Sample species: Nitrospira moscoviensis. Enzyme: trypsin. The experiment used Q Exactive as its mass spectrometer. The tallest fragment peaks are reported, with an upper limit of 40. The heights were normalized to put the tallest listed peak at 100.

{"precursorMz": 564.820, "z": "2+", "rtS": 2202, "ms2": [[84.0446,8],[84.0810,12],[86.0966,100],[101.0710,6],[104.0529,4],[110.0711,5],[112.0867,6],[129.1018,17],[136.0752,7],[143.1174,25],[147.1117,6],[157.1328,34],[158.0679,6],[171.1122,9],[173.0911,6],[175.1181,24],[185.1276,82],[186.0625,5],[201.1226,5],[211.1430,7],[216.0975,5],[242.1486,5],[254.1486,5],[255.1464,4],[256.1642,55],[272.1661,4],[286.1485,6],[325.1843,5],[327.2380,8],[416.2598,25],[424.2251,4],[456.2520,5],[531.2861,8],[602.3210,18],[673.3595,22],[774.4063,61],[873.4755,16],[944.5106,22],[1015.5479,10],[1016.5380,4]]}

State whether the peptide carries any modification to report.
No, none to report.

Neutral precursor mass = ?
Multiplying (m/z − 1.00728) by 2 gives a neutral mass of 1127.625 Da.

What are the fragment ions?
y1+ = 175.1181; y3+ = 416.2598; y4+ = 531.2861; y5+ = 602.3210; y6+ = 673.3595; y7+ = 774.4063; y8+ = 873.4755; y9+ = 944.5106; y10+ = 1015.5479; b2+ = 185.1276; b3+ = 256.1642; y2-NH3+ = 286.1485; a2+ = 157.1328; AV-CO internal = 143.1174; AV internal = 171.1122; TA internal = 173.0911; VT internal = 201.1226; IQ internal = 242.1486; immonium Q-NH3 = 84.0446; immonium L/I = 86.0966; immonium Q = 101.0710; immonium R-NH3 = 112.0867

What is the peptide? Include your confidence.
{"IAAVTAADIQR": 0.99}

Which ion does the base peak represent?
That peak, m/z 86.0966, is immonium L/I: the immonium ion of leucine or isoleucine.

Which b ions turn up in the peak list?
b2 and b3.

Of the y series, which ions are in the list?
y1, y3, y4, y5, y6, y7, y8, y9 and y10.

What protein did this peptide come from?
Putative Peptidase M16 (NITMOv2_4603, A0A0K2GJ59), residues 496 to 506.